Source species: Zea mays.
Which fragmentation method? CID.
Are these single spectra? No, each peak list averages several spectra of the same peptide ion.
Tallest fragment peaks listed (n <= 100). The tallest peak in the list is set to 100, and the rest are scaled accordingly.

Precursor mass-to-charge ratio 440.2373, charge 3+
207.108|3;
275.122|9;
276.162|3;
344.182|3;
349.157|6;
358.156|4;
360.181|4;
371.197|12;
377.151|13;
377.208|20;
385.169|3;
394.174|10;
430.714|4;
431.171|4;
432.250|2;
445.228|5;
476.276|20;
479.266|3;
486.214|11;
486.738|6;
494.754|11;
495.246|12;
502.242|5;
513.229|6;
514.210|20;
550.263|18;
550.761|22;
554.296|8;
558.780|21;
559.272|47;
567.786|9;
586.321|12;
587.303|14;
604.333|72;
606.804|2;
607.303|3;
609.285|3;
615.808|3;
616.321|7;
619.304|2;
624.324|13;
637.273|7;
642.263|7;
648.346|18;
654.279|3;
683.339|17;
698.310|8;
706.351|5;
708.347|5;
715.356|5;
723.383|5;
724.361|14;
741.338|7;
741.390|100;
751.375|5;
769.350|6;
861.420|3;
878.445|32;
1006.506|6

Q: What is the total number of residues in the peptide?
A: Number of residues: 11.

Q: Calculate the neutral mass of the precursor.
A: (m/z − 1.00728) × 3 = 1317.690 Da.

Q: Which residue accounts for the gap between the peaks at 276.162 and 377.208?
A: Spacing 101.046 -> threonine (T), residue mass 101.048.

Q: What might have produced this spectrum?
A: ALQQHHQVTTR (99%)

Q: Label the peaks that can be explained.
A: [(276.162, "y2"), (377.208, "y3"), (476.276, "y4"), (604.333, "y5"), (741.390, "y6"), (371.197, "y6^2"), (878.445, "y7"), (1006.506, "y8"), (567.786, "y9^2"), (624.324, "y10^2"), (715.356, "b6"), (360.181, "y3-17"), (586.321, "y5-18"), (587.303, "y5-17"), (723.383, "y6-18"), (724.361, "y6-17"), (861.420, "y7-17"), (494.754, "y8-18^2"), (495.246, "y8-17^2"), (558.780, "y9-18^2"), (559.272, "y9-17^2"), (615.808, "y10-17^2"), (275.122, "int. HH"), (394.174, "int. QQH"), (502.242, "int. HHQV")]

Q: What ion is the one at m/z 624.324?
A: m/z 624.324 is assigned as y10^2, that is, the last 10 residues (LQQHHQVTTR), charge 2+.

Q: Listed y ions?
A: y2, y3, y4, y5, y6, y7, y8, y9 and y10.

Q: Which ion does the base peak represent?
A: The peak at m/z 741.390 is the ion y6, which here means the last 6 residues (HQVTTR), charge 1+.